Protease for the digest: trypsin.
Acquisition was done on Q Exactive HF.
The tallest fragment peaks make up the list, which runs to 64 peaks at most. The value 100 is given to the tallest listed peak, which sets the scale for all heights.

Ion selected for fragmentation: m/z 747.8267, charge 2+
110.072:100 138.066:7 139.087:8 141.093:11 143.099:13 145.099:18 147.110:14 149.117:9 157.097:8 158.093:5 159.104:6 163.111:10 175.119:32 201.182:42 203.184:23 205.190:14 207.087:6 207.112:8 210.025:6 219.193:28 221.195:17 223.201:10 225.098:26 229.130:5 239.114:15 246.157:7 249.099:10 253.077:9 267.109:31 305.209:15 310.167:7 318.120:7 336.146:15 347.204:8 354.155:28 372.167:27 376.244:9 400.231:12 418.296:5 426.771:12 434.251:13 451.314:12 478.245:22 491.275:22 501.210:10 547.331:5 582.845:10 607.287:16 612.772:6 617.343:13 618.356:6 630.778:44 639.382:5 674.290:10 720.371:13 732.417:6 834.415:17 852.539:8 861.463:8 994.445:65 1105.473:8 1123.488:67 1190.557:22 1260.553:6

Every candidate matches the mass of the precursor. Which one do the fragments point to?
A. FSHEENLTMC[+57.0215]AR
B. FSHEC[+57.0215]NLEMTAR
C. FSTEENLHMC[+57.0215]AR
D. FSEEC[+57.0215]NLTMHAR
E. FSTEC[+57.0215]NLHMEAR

Answer: B

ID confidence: 99%
Explained peaks:
110.072  H immonium
1123.488  y9
994.445  y8
630.778  y10++
175.119  y1
267.109  int(HE)
354.155  b3-H2O
372.167  b3
225.098  int(SH)
478.245  y4
834.415  y7
607.287  y5
239.114  int(HE-CO)
720.371  y6
674.290  y11++
249.099  int(HE-H2O)
501.210  b4
347.204  y3
1105.473  y9-H2O
207.112  a2
246.157  y2
1260.553  y10
207.087  int(SH-H2O)
158.093  y1-NH3
229.130  y2-NH3